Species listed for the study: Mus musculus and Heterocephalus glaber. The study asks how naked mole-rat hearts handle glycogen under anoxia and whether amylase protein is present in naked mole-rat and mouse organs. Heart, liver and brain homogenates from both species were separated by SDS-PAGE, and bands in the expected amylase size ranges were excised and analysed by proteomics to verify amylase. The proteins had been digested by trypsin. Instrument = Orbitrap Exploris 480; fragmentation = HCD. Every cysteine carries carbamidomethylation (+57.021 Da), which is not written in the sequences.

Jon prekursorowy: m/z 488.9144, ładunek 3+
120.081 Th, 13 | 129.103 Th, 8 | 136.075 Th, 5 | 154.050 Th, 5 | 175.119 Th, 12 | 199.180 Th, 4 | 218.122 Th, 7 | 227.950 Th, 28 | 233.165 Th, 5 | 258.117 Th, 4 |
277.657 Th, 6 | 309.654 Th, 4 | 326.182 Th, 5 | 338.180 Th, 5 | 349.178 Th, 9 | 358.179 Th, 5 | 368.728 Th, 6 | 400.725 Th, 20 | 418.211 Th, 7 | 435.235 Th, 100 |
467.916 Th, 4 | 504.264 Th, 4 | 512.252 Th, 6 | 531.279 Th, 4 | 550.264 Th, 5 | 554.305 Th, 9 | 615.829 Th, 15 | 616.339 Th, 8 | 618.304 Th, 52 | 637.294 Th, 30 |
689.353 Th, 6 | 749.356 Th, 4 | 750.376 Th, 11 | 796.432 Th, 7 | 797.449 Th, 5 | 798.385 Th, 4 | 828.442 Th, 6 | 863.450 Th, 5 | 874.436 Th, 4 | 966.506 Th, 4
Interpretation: SM[Oxidation]LRGGPLSDPYR
How sure: 99%
Other possibilities: -
Mods: oxidation on M2
Formula: C62H101N19O20S
Share of listed intensity explained: 66%
Bonds covered: 10 of 12
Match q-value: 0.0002
Neutral mass: 1463.721 Da
Order taken from the database: L3-R4
Ions assigned: 435.235 = y3; 618.304 = b6; 637.294 = y5; 615.829 = y11²⁺; 175.119 = y1; 750.376 = y6; 349.178 = b7-H2O²⁺; 554.305 = b6-CH4SO; 218.122 = y3²⁺; 418.211 = y3-NH3; 828.442 = b8; 689.353 = y12²⁺; 358.179 = b7²⁺; 338.180 = y2; 550.264 = y4; 136.075 = Imm-Y; 309.654 = b6²⁺; 966.506 = b10-CH4SO; 504.264 = b4